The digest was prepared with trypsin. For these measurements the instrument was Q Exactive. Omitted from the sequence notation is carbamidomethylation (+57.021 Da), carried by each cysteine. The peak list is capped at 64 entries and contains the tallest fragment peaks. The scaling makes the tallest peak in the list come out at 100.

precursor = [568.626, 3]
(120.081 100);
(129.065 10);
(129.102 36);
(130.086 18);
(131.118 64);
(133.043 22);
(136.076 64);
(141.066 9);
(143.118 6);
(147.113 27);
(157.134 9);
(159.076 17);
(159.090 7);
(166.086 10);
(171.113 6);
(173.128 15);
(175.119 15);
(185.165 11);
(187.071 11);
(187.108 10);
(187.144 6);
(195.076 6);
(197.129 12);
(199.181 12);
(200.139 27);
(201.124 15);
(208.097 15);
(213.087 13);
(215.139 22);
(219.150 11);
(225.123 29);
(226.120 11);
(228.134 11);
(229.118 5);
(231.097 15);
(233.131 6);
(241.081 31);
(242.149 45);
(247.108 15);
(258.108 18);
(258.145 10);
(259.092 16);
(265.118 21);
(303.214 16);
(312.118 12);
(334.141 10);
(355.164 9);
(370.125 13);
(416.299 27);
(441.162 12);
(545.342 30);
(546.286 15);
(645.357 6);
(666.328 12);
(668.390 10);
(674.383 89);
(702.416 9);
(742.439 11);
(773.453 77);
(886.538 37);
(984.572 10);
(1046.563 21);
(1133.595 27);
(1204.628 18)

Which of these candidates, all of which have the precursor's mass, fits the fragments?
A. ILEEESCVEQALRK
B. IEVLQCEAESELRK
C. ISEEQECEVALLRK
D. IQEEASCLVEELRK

D
Matches (b and y ions) = 3 for A, 4 for B, 4 for C and 11 for D.

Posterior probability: 99%
Annotated peaks: y_5 (674.383) | y_6 (773.453) | b_2 (242.149) | y_7 (886.538) | y_1-H2O (129.102) | y_4 (545.342) | b_2-NH3 (225.123) | y_3 (416.299) | y_9 (1133.595) | y_1 (147.113) | y_3-NH3^2 (200.139) | imm C(cam) (133.043) | y_8 (1046.563) | y_1-NH3 (130.086) | y_10 (1204.628) | y_2 (303.214)